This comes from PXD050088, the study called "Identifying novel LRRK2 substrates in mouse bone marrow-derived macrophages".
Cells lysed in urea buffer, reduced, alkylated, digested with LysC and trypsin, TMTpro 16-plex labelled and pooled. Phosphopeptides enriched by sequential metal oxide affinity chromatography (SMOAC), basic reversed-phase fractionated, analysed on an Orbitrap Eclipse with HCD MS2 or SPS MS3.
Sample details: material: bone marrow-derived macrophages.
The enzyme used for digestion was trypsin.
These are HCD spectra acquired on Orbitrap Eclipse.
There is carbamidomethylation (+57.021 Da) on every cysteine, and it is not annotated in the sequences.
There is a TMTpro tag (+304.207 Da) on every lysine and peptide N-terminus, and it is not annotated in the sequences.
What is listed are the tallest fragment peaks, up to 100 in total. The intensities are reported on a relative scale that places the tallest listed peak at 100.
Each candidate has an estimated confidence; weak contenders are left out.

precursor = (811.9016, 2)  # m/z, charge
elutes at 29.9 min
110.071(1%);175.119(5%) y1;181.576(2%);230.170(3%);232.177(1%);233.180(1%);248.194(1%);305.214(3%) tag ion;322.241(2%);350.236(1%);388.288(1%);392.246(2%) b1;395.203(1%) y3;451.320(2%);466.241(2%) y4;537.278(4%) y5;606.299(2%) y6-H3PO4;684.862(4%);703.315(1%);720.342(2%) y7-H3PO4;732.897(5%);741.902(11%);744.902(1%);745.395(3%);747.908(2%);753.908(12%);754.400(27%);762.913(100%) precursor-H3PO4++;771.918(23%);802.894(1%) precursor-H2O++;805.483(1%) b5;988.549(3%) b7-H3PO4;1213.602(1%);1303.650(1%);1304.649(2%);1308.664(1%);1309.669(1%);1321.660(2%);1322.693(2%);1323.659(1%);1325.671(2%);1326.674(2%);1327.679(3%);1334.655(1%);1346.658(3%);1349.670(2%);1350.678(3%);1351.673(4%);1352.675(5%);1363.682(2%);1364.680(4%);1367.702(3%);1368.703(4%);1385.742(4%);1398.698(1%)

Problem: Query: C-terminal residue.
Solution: Arginine [R].

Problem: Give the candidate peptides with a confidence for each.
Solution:
1) SSGLRNS(+79.97)AAGYR (99%)